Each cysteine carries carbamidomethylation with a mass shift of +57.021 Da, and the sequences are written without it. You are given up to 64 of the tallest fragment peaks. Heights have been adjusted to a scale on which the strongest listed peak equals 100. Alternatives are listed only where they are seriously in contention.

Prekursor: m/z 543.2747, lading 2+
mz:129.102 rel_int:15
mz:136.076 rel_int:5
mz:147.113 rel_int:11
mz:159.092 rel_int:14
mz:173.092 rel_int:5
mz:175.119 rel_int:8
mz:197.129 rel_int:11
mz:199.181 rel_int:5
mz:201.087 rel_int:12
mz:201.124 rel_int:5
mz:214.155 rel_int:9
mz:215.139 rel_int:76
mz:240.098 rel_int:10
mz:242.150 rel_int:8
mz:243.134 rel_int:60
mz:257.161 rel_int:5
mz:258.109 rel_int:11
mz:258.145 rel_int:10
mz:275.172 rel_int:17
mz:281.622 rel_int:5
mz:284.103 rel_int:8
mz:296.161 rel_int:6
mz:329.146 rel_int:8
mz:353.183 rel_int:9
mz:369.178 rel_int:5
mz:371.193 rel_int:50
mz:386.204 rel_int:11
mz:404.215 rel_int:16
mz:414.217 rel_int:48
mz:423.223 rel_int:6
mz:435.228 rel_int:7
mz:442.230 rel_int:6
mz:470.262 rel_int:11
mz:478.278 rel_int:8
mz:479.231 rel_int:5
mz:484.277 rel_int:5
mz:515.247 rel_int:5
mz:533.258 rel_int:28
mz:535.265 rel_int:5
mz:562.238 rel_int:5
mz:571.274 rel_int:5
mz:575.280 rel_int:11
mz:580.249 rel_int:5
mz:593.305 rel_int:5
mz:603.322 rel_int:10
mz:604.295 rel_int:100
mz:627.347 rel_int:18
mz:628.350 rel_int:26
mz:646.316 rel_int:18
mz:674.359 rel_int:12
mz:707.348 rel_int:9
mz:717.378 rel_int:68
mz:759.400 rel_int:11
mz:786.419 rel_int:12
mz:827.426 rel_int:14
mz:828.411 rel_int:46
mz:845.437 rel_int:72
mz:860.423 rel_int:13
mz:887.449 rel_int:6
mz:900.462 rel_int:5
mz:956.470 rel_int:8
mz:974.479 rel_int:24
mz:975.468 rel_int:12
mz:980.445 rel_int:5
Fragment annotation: 147.113: y(1) +K; 275.172: y(3) +AG; 627.347: y(7); 129.102: y(1)-H2O; 257.161: y(3)-H2O; 258.145: y(3)-NH3; 284.103: b(2)-NH3; 159.092: Imm-W
Best hit: WNSAPPASAGK
Reliability: probable, 90%
Modified residues: none
Elemental formula: C48H72N14O15
Cleavages seen: 3 of 10
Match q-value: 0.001
From protein: Metadherin (Mtdh, A0A8C2QFL3)
Residues: 309-319
Protein's organism: Cricetulus griseus
Order taken from the database: W1-A4, P5-S8, A9-G10

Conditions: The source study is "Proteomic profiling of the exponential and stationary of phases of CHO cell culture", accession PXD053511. Taxon: Cricetulus griseus. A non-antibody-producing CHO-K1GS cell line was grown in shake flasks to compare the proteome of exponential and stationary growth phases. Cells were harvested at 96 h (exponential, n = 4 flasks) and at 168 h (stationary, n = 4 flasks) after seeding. Sample details: strain: CHO-K1GS (non-antibody producing); material: cell pellet; medium: CD FortiCHO with 4 mM L-glutamine; treatment: cycloheximide before harvest; dose: 100 µg/ml for 5 min; time: 96 h (exponential phase). The protease used was trypsin. Data were collected with HCD fragmentation on Orbitrap Eclipse.